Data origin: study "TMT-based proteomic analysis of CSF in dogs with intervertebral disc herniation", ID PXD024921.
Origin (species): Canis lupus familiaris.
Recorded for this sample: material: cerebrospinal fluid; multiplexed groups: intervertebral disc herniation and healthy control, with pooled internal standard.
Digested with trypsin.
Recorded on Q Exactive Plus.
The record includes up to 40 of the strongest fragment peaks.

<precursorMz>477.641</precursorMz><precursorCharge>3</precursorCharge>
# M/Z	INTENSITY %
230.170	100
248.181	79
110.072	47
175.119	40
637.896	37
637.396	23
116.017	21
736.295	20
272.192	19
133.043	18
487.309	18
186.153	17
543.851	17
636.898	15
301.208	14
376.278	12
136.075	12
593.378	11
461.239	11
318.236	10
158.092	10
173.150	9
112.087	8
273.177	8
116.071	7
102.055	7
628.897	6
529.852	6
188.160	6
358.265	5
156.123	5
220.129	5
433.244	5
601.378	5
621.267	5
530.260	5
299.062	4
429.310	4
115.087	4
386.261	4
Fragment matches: whole tag at 230.170, y1 at 175.119, b4 2+ at 487.309, b5 2+ at 543.851, b6 2+ at 593.378, y1-NH3 at 158.092, imm. R-NH3 at 112.087, imm. E at 102.055, b7 2+ at 628.897, b1 at 358.265
Top hit: [TMT6plex]-KK[TMT6plex]EELVAR
Confidence in the match: 0.60
Close rivals: K[TMT6plex]K[TMT6plex]EELVAR (prob. 0.15)
Measured neutral mass: 1429.901 Da